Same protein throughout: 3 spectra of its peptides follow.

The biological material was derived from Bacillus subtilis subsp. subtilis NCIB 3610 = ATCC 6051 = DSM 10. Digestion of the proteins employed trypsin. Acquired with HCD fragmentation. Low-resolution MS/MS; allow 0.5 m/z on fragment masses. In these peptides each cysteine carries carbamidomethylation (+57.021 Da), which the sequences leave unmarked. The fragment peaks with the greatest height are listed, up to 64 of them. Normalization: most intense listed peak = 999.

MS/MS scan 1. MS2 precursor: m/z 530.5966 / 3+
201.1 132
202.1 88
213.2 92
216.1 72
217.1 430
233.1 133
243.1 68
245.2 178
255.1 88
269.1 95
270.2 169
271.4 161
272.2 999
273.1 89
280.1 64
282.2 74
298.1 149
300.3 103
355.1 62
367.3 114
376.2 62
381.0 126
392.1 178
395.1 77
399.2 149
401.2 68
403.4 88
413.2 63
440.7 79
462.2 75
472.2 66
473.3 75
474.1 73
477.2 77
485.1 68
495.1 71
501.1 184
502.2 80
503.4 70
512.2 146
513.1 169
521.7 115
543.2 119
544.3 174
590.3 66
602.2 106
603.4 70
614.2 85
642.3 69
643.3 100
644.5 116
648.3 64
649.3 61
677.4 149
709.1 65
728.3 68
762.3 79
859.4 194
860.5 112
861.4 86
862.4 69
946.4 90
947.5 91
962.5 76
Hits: {"MLFIDNQNINDPR": "99%"}
Peak assignments: 217.1 a2, 245.2 b2, 255.1 y2-NH3, 272.2 y2, 392.1 b3, 501.1 y4, 502.2 y4+i, 543.2 y9^2, 602.2 b10^2 or b5-H2O, 614.2 y5, 728.3 y6

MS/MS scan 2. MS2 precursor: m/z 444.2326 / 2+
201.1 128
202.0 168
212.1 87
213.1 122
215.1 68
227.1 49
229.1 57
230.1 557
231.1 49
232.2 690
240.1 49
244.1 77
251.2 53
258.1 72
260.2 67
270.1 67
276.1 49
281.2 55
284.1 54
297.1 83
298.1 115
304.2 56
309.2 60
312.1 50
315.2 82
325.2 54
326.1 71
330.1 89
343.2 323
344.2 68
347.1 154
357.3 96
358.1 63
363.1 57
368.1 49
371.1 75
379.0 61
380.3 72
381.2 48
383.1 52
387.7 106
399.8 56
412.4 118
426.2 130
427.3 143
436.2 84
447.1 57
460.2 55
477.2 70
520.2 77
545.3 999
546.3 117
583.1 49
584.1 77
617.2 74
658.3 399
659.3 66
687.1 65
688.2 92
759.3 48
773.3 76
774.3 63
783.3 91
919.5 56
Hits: {"NDIVVDGR": "95%"}
Peak assignments: 202.0 a2, 212.1 b2-H2O, 213.1 b2-NH3, 230.1 b2, 232.2 y2, 315.2 a3, 325.2 b3-H2O, 326.1 b3-NH3, 330.1 y3-NH3, 343.2 b3, 347.1 y3, 387.7 y7^2, 436.2 parent-NH3^2, 545.3 y5, 546.3 y5+i, 658.3 y6, 659.3 y6+i

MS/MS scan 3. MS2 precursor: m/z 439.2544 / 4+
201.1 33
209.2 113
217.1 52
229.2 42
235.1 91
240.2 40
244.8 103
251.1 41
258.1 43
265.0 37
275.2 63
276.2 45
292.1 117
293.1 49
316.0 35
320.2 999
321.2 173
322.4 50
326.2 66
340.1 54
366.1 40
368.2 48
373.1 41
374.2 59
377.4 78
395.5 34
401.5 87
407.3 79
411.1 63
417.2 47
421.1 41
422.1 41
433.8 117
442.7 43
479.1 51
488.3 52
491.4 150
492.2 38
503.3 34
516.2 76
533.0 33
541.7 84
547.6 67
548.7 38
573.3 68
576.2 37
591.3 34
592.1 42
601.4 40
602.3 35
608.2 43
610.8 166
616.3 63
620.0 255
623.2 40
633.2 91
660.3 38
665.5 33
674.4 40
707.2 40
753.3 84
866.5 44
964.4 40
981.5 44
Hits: {"RYPVGSIDLHLEVKK": "99%"}
Peak assignments: 209.2 b3^2, 275.2 y2, 292.1 a2, 320.2 b2, 374.2 y3, 417.2 b3, 433.8 y7^2, 491.4 y8^2, 503.3 y4, 516.2 b4, 573.3 b5, 591.3 y10^2, 610.8 y11-H2O^2, 616.3 y5, 620.0 y11^2, 753.3 y6, 866.5 y7, 981.5 y8

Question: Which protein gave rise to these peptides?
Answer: Lipoate-protein ligase LplJ (lplJ, O07608).

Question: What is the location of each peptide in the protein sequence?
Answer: MLFIDNQNINDPR (1-13), NDIVVDGR (123-130), RYPVGSIDLHLEVKK (256-270).

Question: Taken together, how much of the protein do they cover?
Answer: Sequence coverage is 11% (36 of 331 residues).